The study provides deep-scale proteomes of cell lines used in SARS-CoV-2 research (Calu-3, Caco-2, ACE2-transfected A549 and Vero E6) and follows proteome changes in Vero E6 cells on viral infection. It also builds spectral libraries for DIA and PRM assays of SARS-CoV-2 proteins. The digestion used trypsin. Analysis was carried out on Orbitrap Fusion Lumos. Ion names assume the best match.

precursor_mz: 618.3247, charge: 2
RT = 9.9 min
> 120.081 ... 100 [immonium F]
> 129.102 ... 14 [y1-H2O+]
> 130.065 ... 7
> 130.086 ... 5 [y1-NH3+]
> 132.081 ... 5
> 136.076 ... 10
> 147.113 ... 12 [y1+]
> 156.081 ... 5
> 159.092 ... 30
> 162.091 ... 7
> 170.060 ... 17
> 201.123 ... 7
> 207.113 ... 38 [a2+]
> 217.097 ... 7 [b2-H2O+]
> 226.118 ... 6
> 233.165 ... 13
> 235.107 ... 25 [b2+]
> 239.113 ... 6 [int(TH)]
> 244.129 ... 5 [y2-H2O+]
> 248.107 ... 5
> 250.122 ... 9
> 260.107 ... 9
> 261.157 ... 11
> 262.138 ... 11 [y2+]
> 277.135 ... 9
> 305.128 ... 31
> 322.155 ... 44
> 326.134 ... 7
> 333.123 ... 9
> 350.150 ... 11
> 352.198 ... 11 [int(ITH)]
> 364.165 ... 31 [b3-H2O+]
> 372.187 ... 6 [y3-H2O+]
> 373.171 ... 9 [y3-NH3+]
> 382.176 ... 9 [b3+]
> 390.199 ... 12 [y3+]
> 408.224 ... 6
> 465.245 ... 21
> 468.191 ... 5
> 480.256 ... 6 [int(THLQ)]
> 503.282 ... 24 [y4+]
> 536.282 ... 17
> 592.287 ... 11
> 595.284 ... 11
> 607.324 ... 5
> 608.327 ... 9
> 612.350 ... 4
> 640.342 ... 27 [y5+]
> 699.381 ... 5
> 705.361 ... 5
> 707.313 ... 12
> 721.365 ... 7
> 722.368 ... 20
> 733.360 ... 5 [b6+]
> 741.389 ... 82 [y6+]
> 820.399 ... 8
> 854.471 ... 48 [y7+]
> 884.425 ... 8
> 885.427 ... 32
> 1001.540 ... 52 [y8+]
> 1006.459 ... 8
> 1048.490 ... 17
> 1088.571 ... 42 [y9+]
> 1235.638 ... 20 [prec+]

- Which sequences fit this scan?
  FSFITHLQDK (firm)

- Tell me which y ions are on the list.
  y1, y2, y3, y4, y5, y6, y7, y8 and y9.

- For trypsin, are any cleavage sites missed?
  None were missed.

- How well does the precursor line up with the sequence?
  From the calculated m/z, 618.3246, an error of +0.2 ppm follows.